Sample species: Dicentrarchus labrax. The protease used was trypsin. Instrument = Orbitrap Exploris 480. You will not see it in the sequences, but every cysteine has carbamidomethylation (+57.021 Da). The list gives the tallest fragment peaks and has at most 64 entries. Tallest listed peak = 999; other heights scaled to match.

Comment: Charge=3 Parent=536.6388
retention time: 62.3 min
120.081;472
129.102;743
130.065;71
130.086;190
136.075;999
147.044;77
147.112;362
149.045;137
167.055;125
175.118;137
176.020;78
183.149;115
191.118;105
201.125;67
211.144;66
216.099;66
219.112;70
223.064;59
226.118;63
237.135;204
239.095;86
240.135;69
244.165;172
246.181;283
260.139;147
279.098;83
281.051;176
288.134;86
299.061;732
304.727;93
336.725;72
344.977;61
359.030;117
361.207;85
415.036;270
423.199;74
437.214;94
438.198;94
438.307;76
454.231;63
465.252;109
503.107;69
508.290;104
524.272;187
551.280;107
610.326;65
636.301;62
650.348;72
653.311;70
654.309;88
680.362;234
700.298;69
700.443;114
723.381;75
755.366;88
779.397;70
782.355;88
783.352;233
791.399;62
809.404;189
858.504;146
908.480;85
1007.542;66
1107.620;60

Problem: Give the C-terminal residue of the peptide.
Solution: Lysine, written K.

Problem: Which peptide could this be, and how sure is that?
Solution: YPLKVVVEGVYDVK
Assignment confidence: 99%

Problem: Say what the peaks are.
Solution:
136.08 imm Y
129.10 y1-H2O+
147.11 y1+
246.18 y2+
680.36 y6+
130.09 y1-NH3+
809.40 y7+
524.27 y4+
700.44 b6+
908.48 y8+
361.21 y3+
438.31 internal-PLKV
1007.54 y9+
791.40 y7-H2O+

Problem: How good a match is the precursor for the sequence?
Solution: The computed m/z is 536.6396; the error is therefore -1.5 ppm.

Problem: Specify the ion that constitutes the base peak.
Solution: m/z 136.075, ion imm Y, the immonium ion of tyrosine.

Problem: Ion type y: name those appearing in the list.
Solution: y1, y2, y3, y4, y6, y7, y8 and y9.